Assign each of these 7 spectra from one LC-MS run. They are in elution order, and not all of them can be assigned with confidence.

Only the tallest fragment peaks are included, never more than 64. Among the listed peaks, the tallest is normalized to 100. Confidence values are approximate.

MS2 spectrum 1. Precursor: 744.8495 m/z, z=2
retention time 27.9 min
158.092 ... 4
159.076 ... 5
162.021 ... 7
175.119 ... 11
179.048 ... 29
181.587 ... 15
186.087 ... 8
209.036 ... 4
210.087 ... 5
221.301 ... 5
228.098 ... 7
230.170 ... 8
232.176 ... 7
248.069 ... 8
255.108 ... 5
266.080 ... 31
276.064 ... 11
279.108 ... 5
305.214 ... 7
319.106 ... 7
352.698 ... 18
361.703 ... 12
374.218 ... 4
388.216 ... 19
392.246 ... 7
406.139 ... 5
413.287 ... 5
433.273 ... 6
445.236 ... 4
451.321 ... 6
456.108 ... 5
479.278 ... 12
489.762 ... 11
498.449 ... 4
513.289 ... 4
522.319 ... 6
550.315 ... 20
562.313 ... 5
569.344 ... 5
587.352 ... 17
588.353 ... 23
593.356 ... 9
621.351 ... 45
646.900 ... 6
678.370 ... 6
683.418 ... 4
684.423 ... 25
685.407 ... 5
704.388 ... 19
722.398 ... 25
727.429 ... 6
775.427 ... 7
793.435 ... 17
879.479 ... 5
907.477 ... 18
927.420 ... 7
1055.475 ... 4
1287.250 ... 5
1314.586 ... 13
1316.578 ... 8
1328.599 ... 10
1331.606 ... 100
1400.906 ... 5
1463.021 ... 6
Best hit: [TMTpro]-SSAATANASSASC[Carbamidomethyl]
Chance of being right: 0.99
Cleavages seen: 9 of 12 | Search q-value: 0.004 | Measured neutral mass: 1487.684 Da | Specificity: one end was not made by the enzyme
Peak assignments:
* 179.048 = y1
* 248.069 = y2-H2O
* 266.080 = y2
* 305.214 = intact tag
* 319.106 = y3-H2O
* 392.246 = b1
* 406.139 = y4-H2O
* 479.278 = b2
* 522.319 = a3
* 550.315 = b3
* 593.356 = a4
* 621.351 = b4
* 704.388 = b5-H2O
* 722.398 = b5
* 775.427 = b6-H2O
* 793.435 = b6
* 879.479 = a7
* 907.477 = b7

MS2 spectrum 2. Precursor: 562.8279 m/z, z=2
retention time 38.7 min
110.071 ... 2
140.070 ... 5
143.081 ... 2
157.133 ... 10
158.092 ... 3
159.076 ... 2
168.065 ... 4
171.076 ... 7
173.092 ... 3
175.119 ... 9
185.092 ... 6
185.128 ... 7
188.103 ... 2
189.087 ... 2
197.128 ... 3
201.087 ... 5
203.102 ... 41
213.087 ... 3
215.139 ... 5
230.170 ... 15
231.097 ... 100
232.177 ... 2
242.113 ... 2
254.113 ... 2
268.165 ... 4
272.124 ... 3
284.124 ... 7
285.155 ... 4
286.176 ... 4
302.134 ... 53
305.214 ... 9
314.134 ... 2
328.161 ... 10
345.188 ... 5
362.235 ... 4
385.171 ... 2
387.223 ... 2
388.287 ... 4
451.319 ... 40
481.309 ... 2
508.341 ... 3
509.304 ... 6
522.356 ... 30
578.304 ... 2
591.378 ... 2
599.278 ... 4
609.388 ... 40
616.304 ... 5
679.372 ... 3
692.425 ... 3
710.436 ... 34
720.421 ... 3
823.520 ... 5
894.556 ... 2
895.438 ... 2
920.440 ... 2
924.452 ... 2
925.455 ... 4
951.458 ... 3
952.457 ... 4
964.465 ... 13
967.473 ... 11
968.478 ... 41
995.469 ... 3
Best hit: TEALTSAK[TMTpro]
Chance of being right: 0.99
Cleavages seen: 6 of 7 | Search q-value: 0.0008 | Measured neutral mass: 1123.641 Da
Peak assignments:
* 157.133 = int AL-CO
* 159.076 = int SA
* 171.076 = int TS-H2O
* 173.092 = int EA-CO
* 185.128 = int AL
* 189.087 = int TS
* 197.128 = int LT-H2O
* 201.087 = int EA
* 203.102 = a2
* 213.087 = b2-H2O
* 215.139 = int LT
* 231.097 = b2
* 268.165 = int ALT-H2O
* 284.124 = b3-H2O
* 286.176 = int ALT
* 302.134 = b3
* 305.214 = intact tag
* 451.319 = y1
* 522.356 = y2
* 591.378 = y3-H2O
* 609.388 = y3
* 692.425 = y4-H2O
* 710.436 = y4
* 823.520 = y5
* 894.556 = y6

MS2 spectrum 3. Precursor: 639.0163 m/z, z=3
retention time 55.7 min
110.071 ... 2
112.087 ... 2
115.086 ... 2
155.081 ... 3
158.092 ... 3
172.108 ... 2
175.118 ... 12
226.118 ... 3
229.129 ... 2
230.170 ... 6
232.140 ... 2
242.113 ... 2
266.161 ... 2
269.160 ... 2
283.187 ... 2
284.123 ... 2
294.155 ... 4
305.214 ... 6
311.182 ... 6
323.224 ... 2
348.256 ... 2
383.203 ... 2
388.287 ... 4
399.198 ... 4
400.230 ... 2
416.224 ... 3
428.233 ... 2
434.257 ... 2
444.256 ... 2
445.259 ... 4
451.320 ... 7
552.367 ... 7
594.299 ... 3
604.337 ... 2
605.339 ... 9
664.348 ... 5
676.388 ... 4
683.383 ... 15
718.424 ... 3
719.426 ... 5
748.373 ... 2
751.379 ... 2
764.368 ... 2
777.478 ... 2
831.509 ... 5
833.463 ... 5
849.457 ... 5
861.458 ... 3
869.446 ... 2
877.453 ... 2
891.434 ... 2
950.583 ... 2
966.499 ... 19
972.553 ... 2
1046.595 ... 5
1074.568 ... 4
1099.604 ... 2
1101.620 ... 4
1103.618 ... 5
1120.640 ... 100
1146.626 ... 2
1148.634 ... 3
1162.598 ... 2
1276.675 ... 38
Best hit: [TMTpro]-ETESASLDPQTK[TMTpro] via the M+1 peak
Chance of being right: 0.80
Measured neutral mass: 1914.027 Da (M+1 peak)
Peak assignments:
* 305.214 = intact tag
* 434.257 = b1
* 451.320 = y1
* 552.367 = y2
* 664.348 = b3
* 751.379 = b4
* 777.478 = y4
* 891.434 = b6-H2O
* 1146.626 = y8-NH3

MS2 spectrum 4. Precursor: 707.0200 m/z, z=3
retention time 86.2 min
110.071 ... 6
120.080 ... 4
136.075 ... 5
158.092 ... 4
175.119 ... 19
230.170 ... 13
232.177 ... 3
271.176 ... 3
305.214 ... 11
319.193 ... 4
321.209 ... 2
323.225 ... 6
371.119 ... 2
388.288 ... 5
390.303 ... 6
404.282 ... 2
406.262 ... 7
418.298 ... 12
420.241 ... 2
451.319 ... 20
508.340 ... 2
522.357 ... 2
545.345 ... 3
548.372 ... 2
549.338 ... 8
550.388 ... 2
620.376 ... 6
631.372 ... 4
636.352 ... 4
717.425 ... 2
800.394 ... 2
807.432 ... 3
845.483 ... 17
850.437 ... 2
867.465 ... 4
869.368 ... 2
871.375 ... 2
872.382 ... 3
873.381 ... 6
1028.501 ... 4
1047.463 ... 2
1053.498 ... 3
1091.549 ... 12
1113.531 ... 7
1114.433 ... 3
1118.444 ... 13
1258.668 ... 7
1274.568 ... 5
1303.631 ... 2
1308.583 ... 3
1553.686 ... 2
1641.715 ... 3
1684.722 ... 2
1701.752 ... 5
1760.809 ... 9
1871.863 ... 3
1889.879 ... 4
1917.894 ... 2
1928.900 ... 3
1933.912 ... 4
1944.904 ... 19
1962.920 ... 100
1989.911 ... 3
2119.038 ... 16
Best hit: [TMTpro]-IMASSPDMDQATVSALR, carrying a sodium ion in place of a proton (+21.982 Da) at an undetermined site
Chance of being right: 0.90
Measured neutral mass: 2118.038 Da
Peak assignments:
* 158.092 = y1-NH3
* 175.119 = y1
* 271.176 = y2-NH3
* 305.214 = intact tag
* 390.303 = a1
* 418.298 = b1
* 545.345 = y5
* 549.338 = b2
* 620.376 = b3
* 717.425 = y7
* 845.483 = y8
* 1028.501 = b7
* 1091.549 = y10
* 1274.568 = b9
* 1308.583 = y12-NH3
* 1553.686 = y15-NH3
* 1684.722 = y16-NH3
* 1701.752 = y16
* 1760.809 = b14
* 2119.038 = prec

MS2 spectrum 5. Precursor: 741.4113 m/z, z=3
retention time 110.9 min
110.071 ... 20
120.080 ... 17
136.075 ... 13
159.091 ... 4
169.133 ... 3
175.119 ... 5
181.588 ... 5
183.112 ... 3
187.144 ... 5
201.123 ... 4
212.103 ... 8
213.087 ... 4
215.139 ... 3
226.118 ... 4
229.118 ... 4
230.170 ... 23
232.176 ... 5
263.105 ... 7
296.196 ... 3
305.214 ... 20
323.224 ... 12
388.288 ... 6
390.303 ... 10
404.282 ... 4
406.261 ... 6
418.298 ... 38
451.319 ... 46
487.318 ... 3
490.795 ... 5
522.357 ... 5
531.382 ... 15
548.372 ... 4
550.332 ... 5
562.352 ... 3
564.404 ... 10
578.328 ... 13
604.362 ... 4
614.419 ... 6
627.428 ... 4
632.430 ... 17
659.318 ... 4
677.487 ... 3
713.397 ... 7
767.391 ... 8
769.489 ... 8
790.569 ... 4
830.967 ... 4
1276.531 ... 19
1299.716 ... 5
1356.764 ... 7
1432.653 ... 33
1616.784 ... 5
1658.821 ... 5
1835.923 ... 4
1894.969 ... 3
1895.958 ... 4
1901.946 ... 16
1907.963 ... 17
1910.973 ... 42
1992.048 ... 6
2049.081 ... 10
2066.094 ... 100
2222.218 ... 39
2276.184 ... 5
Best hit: [TMTpro]-TMTEVGGSVEDLILK[TMTpro], carrying a sodium ion in place of a proton (+21.982 Da) at an undetermined site
Chance of being right: 0.90
Measured neutral mass: 2221.212 Da
Peak assignments:
* 305.214 = intact tag
* 406.261 = b1
* 451.319 = y1
* 564.404 = y2
* 677.487 = y3
* 767.391 = b4
* 790.569 = y4
* 1356.764 = y10
* 1432.653 = b11
* 1658.821 = b13
* 2222.218 = prec

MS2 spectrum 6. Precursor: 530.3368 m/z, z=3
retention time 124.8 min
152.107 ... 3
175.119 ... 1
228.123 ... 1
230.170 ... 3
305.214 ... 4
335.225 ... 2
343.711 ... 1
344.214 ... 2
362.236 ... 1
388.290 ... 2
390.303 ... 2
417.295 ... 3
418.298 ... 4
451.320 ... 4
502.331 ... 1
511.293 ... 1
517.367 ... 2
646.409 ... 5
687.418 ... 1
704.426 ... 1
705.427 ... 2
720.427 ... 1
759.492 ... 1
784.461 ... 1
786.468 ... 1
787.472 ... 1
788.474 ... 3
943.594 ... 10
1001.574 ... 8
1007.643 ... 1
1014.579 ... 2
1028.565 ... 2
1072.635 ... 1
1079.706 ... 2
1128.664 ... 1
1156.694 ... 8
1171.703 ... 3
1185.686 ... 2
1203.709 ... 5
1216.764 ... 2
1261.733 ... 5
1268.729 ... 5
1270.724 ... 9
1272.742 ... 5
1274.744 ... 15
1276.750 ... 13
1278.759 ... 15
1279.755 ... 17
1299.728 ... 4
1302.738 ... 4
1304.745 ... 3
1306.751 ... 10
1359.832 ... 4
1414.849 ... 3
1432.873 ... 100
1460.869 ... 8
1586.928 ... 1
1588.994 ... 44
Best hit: unknown
Measured neutral mass: 1587.989 Da

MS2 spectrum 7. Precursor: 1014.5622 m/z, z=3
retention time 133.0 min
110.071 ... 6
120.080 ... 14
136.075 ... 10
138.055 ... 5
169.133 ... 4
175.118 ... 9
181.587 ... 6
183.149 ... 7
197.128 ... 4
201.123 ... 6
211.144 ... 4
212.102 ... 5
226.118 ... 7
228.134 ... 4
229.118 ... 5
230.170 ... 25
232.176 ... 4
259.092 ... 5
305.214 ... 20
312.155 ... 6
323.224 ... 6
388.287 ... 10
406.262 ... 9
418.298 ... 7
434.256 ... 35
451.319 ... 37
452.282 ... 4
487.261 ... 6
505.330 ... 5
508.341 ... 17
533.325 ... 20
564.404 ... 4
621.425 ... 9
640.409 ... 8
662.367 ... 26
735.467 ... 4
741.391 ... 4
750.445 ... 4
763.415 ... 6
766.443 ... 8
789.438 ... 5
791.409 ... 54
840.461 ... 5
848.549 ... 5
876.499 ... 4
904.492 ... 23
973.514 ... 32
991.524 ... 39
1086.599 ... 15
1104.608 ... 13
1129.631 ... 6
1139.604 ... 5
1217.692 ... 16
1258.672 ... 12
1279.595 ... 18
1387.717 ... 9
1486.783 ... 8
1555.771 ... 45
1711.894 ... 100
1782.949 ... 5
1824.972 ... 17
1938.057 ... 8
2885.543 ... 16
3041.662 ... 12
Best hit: [TMTpro]-EVEEISLLLPQVEEC[Carbamidomethyl]VLNLGK[TMTpro] with a sodium ion in place of a proton (+21.982 Da) (unlocalised)
Chance of being right: 0.90
Measured neutral mass: 3040.665 Da
Peak assignments:
* 183.149 = int LP-CO
* 201.123 = int IS
* 211.144 = int LP
* 226.118 = int PQ
* 228.134 = int QV
* 229.118 = int VE
* 259.092 = int EE
* 305.214 = intact tag
* 406.262 = a1
* 434.256 = b1
* 451.319 = y1
* 505.330 = a2
* 508.341 = y2
* 533.325 = b2
* 621.425 = y3
* 662.367 = b3
* 735.467 = y4
* 763.415 = a4
* 791.409 = b4
* 848.549 = y5
* 876.499 = a5
* 904.492 = b5
* 973.514 = b6-H2O
* 991.524 = b6
* 1086.599 = b7-H2O
* 1104.608 = b7
* 1217.692 = b8
* 1258.672 = y8
* 1387.717 = y9
* 1486.783 = y10
* 1711.894 = y12
* 1824.972 = y13
* 1938.057 = y14
* 3041.662 = prec

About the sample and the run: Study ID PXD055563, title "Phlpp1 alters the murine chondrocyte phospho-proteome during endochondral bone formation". Organism of origin: Mus musculus. Recorded for this sample: material: chondrocytes; extract: total protein (unenriched); fraction: 03. Protease: trypsin. Data acquired on Orbitrap Fusion Lumos.